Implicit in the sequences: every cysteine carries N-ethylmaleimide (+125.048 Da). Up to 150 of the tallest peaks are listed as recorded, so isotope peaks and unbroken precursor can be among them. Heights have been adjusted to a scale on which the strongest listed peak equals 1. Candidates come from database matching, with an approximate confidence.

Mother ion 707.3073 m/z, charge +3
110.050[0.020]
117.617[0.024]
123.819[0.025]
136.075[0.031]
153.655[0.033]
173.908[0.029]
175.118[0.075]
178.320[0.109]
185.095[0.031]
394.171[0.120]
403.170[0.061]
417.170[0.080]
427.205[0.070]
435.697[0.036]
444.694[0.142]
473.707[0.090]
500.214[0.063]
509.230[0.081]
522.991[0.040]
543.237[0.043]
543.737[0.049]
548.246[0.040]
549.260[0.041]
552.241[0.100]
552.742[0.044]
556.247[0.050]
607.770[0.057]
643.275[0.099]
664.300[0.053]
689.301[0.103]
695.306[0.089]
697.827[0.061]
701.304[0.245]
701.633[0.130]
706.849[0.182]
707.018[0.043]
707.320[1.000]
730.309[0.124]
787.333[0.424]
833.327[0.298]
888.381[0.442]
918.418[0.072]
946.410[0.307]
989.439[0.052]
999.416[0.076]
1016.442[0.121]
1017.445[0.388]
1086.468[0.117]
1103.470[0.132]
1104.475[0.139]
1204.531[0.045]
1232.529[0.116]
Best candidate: ERFDGCLASQTGSSEHDR - firm, 98%
Modifications: only the fixed ones
Molecular formula: C85H130N28O34S
Share of listed intensity explained: 66%
Cleavages seen: 12 of 17
Observed mass: 2118.900 Da
Interpreted peaks: y1 (175.12), y3 (427.21), y4 (556.25), y5 (643.28), y6 (730.31), y7 (787.33), y7++ (394.17), y8 (888.38), y8++ (444.69), y9 (1016.44), y10 (1103.47), y10++ (552.24), b4 (548.25), b6 (833.33), b6++ (417.17), b7 (946.41), b7++ (473.71), b8 (1017.45), b8++ (509.23), b9 (1104.48), b10 (1232.53), y10-H2O++ (543.24), b8-H2O++ (500.21), b9-H2O (1086.47), b9-H2O++ (543.74), b10-H2O++ (607.77), a7 (918.42), precursor-H2O+++ (701.30), y10++ 13C (552.74), precursor-H2O+++ 13C (701.63)

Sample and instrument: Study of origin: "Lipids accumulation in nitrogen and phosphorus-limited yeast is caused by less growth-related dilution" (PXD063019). The study's record names Yarrowia lipolytica and Rhodotorula toruloides. Conditions of this sample: strain: IFO0880; material: cells; method: label-free data-dependent acquisition, Orbitrap Fusion Lumos. Digestion: trypsin. Fragmented using HCD.